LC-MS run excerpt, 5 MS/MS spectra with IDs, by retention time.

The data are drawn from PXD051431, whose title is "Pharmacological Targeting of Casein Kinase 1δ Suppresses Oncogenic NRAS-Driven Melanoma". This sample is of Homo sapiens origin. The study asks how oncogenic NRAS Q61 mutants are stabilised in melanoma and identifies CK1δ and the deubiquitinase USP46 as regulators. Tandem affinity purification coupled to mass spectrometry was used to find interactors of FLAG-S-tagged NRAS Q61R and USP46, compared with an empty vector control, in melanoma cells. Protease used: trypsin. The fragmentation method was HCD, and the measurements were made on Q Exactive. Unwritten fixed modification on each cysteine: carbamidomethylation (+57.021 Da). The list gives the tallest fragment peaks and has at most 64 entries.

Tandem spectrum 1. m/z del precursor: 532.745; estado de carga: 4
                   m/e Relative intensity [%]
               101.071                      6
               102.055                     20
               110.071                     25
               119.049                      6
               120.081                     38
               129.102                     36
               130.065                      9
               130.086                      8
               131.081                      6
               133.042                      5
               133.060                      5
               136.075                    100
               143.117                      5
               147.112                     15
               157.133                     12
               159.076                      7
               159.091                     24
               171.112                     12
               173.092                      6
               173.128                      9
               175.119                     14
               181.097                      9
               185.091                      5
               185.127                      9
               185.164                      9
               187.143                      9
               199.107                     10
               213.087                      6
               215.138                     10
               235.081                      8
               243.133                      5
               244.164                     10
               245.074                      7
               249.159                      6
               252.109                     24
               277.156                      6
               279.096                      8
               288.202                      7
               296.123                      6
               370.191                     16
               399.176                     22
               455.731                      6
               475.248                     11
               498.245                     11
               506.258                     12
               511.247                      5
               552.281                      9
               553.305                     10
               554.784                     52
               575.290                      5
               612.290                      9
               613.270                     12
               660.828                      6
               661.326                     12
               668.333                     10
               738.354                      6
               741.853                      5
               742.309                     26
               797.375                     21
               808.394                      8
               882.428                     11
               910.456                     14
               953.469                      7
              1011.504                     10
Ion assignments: [(147.112, "y1+ +K"), (553.305, "y4+ +SYR"), (277.156, "y4++"), (668.333, "y5+ +D"), (797.375, "y6+ +E"), (910.456, "y7+ +I"), (455.731, "y7++"), (1011.504, "y8+ +T"), (506.258, "y8++"), (554.784, "y9++ +P"), (370.191, "y9+++"), (612.290, "y10++ +D"), (252.109, "b2+ +NH"), (399.176, "b3+ +F"), (498.245, "b4+ +V"), (613.270, "b5+ +D"), (742.309, "b6+ +E"), (129.102, "y1-H2O+"), (130.086, "y1-NH3+"), (235.081, "b2-NH3+"), (171.112, "int(PT-CO)"), (181.097, "int(PT-H2O)"), (185.091, "int(DP-CO)"), (187.143, "int(TI-CO)"), (199.107, "int(PT)"), (213.087, "int(DP)"), (215.138, "int(TI)"), (243.133, "int(IE)"), (245.074, "int(DE)"), (279.096, "int(YD)"), (102.055, "immonium E"), (110.071, "immonium H"), (120.081, "immonium F"), (136.075, "immonium Y")]
Proposed sequence: NHFVDEYDPTIEDSYRK, probability 0.99

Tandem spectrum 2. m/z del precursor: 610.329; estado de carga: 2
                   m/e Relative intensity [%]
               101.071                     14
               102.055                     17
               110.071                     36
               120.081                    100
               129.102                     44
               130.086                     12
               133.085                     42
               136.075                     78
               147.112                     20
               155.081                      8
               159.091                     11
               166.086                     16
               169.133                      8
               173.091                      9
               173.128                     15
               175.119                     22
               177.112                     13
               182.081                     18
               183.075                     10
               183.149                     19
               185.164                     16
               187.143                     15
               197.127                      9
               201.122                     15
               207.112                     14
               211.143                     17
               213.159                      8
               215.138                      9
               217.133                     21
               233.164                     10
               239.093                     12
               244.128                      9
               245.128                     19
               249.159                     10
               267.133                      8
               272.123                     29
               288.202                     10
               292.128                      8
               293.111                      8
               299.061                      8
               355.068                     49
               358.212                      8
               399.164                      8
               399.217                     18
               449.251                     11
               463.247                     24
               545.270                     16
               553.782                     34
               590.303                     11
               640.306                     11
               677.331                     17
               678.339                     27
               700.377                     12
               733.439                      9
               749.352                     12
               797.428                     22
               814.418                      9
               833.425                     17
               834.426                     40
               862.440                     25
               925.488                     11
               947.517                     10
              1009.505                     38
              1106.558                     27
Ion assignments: [(182.081, "y1+ +Y"), (749.352, "y6+"), (862.440, "y7+ +I"), (1009.505, "y8+ +F"), (1106.558, "y9+ +P"), (553.782, "y9++"), (211.143, "b2+ +IP"), (358.212, "b3+ +F"), (292.128, "y2-H2O+"), (293.111, "y2-NH3+"), (545.270, "y9-NH3++"), (183.149, "a2+"), (101.071, "immonium Q"), (120.081, "immonium F"), (136.075, "immonium Y")]
Proposed sequence: IPFIRPADQY, probability 0.99

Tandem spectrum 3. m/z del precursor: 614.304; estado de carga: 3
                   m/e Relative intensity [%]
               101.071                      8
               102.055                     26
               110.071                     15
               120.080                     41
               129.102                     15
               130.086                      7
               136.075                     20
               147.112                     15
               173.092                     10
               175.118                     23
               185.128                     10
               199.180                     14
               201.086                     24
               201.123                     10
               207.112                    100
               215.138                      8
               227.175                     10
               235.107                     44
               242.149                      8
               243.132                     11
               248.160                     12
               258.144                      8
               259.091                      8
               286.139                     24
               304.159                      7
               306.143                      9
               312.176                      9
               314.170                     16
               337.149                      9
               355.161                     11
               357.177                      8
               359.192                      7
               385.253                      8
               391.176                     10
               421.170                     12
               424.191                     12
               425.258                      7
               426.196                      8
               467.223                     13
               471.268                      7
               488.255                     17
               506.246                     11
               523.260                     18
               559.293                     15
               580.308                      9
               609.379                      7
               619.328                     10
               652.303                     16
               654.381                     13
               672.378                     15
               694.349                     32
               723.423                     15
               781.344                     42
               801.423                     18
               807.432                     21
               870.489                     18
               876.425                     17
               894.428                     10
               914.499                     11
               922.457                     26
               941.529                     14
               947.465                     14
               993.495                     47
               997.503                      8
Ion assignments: [(147.112, "y1+ +K"), (248.160, "y2+ +T"), (506.246, "y4+ +EQ(deam)"), (619.328, "y5+ +L"), (876.425, "y7+ +EQ"), (947.465, "y8+ +A"), (424.191, "b4+"), (523.260, "b5+ +V"), (652.303, "b6+ +E"), (781.344, "b7+ +E"), (391.176, "b7++"), (894.428, "b8+ +L"), (129.102, "y1-H2O+"), (130.086, "y1-NH3+"), (359.192, "y3-H2O+"), (314.170, "int(ELA)"), (101.071, "immonium Q"), (102.055, "immonium E"), (110.071, "immonium H")]
Proposed sequence: HSQAVEELAEQLEQ(deam)TK, probability 0.98

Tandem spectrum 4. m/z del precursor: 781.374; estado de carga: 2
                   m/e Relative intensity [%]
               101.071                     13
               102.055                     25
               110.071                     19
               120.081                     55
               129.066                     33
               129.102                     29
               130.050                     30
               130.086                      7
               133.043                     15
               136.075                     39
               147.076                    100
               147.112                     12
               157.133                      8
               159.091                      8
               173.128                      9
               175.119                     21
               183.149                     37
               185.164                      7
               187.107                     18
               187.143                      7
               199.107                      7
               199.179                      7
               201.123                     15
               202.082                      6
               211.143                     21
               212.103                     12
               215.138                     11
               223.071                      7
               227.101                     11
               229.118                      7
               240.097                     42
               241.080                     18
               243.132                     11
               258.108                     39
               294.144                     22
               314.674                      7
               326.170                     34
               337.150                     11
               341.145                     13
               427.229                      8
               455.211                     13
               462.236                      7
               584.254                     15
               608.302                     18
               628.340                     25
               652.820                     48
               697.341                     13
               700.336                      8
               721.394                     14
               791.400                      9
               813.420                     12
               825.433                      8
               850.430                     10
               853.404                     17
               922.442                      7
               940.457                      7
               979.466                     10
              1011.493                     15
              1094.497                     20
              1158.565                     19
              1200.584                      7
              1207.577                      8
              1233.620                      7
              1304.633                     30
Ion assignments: [(147.076, "y1+ +Q"), (294.144, "y2+ +F"), (608.302, "y5+ +KDA"), (850.430, "y7+ +EL"), (979.466, "y8+ +E"), (1094.497, "y9+ +D"), (1207.577, "y10+ +L"), (1304.633, "y11+ +P"), (652.820, "y11++"), (258.108, "b2+ +EQ"), (129.066, "y1-H2O+"), (130.050, "y1-NH3+"), (240.097, "b2-H2O+"), (241.080, "b2-NH3+"), (337.150, "b3-H2O+"), (102.055, "a1+"), (183.149, "int(PL-CO)"), (201.123, "int(LD-CO)"), (211.143, "int(PL)"), (215.138, "int(EL-CO)"), (229.118, "int(LD)"), (243.132, "int(EL)"), (326.170, "int(PLD)"), (455.211, "int(PLDE)"), (462.236, "int(KDAF)"), (584.254, "int(PLDEE)"), (697.341, "int(PLDEEL)"), (101.071, "immonium Q"), (120.081, "immonium F")]
Proposed sequence: EQPLDEELKDAFQ, probability 0.99

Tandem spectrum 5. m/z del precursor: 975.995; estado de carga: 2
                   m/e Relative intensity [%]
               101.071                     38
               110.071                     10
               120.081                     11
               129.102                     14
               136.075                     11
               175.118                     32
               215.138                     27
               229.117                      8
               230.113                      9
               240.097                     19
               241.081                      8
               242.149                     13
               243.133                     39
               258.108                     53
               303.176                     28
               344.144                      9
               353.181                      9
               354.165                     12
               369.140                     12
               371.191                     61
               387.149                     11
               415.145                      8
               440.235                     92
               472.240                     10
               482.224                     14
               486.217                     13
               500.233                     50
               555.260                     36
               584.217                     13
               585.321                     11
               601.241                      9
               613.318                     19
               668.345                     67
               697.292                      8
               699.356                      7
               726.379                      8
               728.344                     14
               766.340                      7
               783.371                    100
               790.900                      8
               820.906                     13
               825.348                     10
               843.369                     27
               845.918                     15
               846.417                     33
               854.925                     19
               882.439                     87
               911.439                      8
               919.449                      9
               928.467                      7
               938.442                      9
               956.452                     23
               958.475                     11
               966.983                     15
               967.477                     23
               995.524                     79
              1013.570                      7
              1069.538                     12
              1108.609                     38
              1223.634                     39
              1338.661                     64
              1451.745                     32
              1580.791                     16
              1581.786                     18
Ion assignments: [(175.118, "y1+ +R"), (303.176, "y2+ +Q"), (440.235, "y3+ +H"), (555.260, "y4+ +D"), (668.345, "y5+ +L"), (783.371, "y6+ +D"), (882.439, "y7+ +V"), (995.524, "y8+ +L"), (1108.609, "y9+ +L"), (1223.634, "y10+ +D"), (1338.661, "y11+ +D"), (1451.745, "y12+ +L"), (726.379, "y12++"), (1580.791, "y13+ +E"), (790.900, "y13++"), (854.925, "y14++ +Q"), (919.449, "y15++ +Q(deam)"), (243.133, "b2+ +LQ(deam)"), (371.191, "b3+ +Q"), (500.233, "b4+ +E"), (613.318, "b5+ +L"), (728.344, "b6+ +D"), (843.369, "b7+ +D"), (956.452, "b8+ +L"), (1069.538, "b9+ +L"), (766.340, "y6-NH3+"), (845.918, "y14-H2O++"), (846.417, "y14-NH3++"), (353.181, "b3-H2O+"), (354.165, "b3-NH3+"), (482.224, "b4-H2O+"), (938.442, "b8-H2O+"), (215.138, "a2+"), (472.240, "a4+"), (585.321, "a5+"), (966.983, "p-H2O++"), (967.477, "p-NH3++"), (229.117, "int(LD)"), (230.113, "int(Q(deam)Q-CO)"), (258.108, "int(Q(deam)Q)"), (344.144, "int(LDD)"), (369.140, "int(Q(deam)QE-H2O)"), (387.149, "int(Q(deam)QE)"), (486.217, "int(QELD)"), (101.071, "immonium Q"), (110.071, "immonium H"), (1581.786, "y13+ isotope")]
Proposed sequence: LQ(deam)QELDDLLVDLDHQR, probability 0.98